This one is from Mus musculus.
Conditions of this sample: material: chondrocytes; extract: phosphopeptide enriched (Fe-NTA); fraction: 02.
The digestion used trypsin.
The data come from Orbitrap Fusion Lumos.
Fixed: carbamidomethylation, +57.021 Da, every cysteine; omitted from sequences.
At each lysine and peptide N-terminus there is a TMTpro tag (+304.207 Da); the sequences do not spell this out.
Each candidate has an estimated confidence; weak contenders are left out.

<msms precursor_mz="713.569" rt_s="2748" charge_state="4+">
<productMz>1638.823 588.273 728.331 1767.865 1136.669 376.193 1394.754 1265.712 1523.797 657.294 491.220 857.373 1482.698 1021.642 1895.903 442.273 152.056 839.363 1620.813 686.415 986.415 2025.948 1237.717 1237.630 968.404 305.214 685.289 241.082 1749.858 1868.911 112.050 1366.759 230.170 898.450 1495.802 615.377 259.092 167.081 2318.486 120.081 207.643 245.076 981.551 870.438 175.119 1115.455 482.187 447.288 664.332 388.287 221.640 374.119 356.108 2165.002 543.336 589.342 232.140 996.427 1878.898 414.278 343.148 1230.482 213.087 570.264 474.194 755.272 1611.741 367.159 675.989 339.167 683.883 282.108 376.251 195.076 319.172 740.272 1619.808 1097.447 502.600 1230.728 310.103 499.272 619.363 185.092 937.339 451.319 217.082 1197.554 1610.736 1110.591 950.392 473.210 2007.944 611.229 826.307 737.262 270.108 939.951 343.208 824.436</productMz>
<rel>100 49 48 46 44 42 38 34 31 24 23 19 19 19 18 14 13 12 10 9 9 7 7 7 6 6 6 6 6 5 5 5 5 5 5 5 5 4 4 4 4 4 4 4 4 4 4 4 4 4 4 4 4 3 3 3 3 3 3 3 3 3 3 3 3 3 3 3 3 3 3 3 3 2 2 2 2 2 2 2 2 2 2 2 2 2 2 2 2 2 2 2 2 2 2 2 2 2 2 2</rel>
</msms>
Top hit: HFKDEEEDEEEAS(ph)PDGSGR
Reliability: 0.99
Mods: phosphorylation on S13 | Elemental formula: C103[13C]14H178N27[15N]4O49P | Calculated mass: 2850.2478 Da | Explained intensity: 76% | Cleavages seen: 17 of 18 | Species: Mus musculus
Explained peaks: {"b8+": 1638.823, "y6+": 588.273, "y8-H3PO4+": 728.331, "b9+": 1767.865, "b4+": 1136.669, "y4+": 376.193, "b6+": 1394.754, "b5+": 1265.712, "b7+": 1523.797, "y7-H3PO4+": 657.294, "y5+": 491.220, "y9-H3PO4+": 857.373, "b3+": 1021.642, "b1+": 442.273, "b8-H2O+": 1620.813, "y10-H3PO4+": 986.415, "b11+": 2025.948, "a5+": 1237.717, "intact tag": 305.214, "int. EE-H2O": 241.082, "b9-H2O+": 1749.858, "a6+": 1366.759, "a7+": 1495.802, "int. EE": 259.092, "imm. F": 120.081, "int. DE": 245.076, "y1+": 175.119, "y11-H3PO4+": 1115.455, "b1++": 221.640, "int. DEE": 374.119, "int. DEE-H2O": 356.108, "b2+": 589.342, "y2+": 232.140, "b10-H2O+": 1878.898, "a1+": 414.278, "y12-H3PO4+": 1230.482, "int. PD": 213.087, "y6-H2O+": 570.264, "y5-NH3+": 474.194, "y7+": 755.272, "b11+++": 675.989, "y3+": 319.172, "int. PD-CO": 185.092, "y9-H2O+": 937.339, "int. DE-CO": 217.082, "y5-H2O+": 473.210, "b11-H2O+": 2007.944, "y8+": 826.307, "y7-H2O+": 737.262, "int. PDG": 270.108, "b10-H2O++": 939.951}